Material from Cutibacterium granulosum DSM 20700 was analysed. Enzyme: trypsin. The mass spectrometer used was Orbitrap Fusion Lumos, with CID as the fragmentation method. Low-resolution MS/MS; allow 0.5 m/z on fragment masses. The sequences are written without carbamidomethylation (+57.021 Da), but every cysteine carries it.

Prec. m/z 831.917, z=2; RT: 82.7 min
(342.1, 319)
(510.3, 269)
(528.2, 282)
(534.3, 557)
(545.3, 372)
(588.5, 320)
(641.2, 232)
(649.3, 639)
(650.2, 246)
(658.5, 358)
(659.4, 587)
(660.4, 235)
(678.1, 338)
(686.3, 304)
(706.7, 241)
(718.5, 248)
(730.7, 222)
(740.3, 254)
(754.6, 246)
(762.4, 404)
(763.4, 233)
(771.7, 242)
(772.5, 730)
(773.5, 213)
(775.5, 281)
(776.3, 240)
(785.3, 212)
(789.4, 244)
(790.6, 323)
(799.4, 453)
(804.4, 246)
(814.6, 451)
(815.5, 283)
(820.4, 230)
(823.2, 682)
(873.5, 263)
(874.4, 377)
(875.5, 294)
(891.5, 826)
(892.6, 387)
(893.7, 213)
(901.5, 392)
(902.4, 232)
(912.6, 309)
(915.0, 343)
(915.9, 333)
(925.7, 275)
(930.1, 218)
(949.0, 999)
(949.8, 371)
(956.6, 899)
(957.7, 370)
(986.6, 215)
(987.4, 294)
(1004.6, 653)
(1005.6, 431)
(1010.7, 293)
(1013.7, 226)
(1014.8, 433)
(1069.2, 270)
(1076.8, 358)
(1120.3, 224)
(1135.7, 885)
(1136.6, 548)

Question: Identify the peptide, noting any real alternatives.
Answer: IIDSVMIELDGTDNK - 0.99

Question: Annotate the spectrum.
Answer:
mz,ion
342.1,b3
510.3,b5-H2O
528.2,b5
534.3,y5
649.3,y6
650.2,y6 M+1
659.4,b6
660.4,b6 M+1
762.4,y7
763.4,y7 M+1
772.5,b7
773.5,b7 M+1
775.5,y14++
823.2,prec-H2O++
873.5,a8 or y8-H2O
891.5,y8
892.6,y8 M+1
901.5,b8
902.4,b8 M+1
986.6,a9 or y9-H2O
1004.6,y9
1005.6,y9 M+1
1135.7,y10
1136.6,y10 M+1

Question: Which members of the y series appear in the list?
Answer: y5, y6, y7, y8, y9, y10 and y14.

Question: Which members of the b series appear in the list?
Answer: b3, b5, b6, b7 and b8.